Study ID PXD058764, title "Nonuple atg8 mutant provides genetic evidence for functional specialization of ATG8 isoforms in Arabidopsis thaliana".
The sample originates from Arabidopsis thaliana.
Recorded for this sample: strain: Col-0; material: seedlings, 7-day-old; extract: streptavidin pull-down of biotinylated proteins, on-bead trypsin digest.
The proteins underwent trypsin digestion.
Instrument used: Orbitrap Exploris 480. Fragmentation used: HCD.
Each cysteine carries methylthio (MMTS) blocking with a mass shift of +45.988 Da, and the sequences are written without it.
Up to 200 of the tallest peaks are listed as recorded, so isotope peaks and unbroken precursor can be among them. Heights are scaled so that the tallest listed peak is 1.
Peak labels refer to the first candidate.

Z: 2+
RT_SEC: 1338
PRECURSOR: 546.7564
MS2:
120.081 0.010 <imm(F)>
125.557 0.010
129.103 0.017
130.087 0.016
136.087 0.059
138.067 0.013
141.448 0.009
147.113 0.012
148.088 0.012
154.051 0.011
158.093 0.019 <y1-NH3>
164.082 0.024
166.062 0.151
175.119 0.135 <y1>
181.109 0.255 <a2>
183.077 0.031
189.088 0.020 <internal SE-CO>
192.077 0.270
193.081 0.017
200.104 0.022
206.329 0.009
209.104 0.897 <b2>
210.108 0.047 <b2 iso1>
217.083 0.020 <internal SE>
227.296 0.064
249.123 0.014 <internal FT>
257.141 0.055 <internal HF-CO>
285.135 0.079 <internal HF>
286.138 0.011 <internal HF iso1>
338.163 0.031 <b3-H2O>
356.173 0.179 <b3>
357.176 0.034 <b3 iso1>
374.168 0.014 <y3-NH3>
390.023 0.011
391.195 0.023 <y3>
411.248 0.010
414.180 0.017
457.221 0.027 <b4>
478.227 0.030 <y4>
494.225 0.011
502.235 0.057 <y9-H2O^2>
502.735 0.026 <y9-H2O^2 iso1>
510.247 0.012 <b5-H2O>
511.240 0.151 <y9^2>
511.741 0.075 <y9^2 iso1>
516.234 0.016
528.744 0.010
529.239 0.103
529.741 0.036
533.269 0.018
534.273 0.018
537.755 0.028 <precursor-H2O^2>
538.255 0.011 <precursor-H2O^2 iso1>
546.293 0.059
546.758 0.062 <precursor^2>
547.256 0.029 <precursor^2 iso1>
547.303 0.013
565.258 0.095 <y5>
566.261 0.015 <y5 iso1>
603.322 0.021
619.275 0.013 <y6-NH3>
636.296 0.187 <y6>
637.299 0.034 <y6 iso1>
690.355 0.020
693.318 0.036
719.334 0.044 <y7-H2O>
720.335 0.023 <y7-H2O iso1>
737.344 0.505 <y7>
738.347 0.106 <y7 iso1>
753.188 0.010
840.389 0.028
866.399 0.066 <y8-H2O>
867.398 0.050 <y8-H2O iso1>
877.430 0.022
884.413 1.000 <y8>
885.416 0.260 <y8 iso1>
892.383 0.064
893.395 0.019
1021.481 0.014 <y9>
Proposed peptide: AHFTASSSER
Match confidence: confident
Precursor error: -1.2 ppm
Backbone bonds with an ion: 8 of 9
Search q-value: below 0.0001
From protein: Large ribosomal subunit protein uL24z (RPL26A, P51414)
Taxon: Arabidopsis thaliana
Observed mass: 1091.498 Da